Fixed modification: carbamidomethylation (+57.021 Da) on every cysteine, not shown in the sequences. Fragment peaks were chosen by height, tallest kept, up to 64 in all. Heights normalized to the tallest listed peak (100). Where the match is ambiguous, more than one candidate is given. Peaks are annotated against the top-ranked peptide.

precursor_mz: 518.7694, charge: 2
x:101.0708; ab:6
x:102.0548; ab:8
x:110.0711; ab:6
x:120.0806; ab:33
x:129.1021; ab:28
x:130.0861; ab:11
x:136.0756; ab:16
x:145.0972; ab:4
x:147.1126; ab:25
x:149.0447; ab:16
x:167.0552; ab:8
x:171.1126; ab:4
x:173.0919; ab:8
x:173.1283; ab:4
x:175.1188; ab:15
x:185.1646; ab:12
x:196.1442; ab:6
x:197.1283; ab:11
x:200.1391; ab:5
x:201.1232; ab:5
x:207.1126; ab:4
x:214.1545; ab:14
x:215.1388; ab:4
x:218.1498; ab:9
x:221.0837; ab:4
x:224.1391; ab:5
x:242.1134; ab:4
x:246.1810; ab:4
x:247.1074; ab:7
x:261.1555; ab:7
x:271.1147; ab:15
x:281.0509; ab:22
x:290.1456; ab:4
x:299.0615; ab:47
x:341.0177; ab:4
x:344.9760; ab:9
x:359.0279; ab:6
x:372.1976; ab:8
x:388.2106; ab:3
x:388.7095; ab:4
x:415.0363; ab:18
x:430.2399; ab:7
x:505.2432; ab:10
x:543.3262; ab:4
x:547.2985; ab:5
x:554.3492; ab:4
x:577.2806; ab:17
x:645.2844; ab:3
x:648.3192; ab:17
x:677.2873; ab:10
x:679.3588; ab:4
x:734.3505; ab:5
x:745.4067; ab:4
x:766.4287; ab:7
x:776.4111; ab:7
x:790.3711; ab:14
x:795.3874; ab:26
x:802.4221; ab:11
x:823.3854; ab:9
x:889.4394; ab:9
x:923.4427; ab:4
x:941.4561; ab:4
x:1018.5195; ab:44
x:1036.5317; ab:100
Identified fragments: {"1036.5317": "prec", "120.0806": "immonium F", "129.1021": "y1-18", "795.3874": "y7", "147.1126": "y1", "648.3192": "y6", "577.2806": "y5", "214.1545": "a2", "130.0861": "y1-17", "218.1498": "y2", "102.0548": "immonium E", "101.0708": "a1", "224.1391": "b2-18", "201.1232": "y2-17", "200.1391": "y2-18"}
Peptide candidates: {"QLFATEEAK": "very strong"}
Molecular formula: C46H73N11O16
Calculated monoisotopic mass: 1035.5237 Da
Share of listed intensity explained: 41%
Cleavages seen: 5 of 8
Order not fixed by the main ion series: Q1-L2, T5-E7

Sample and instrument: The biological source of the sample is Nicotiana benthamiana. Sample details: material: leaf nuclear fractions and isolated Cajal bodies; extract: fluorescence-activated sorted nuclei and particles, crosslink reversed; method: label-free, Orbitrap Exploris 480, top20 HCD; pooled peak list. The enzyme used for digestion was trypsin. Fragments with a clear isotope pattern were recalculated as singly charged ions.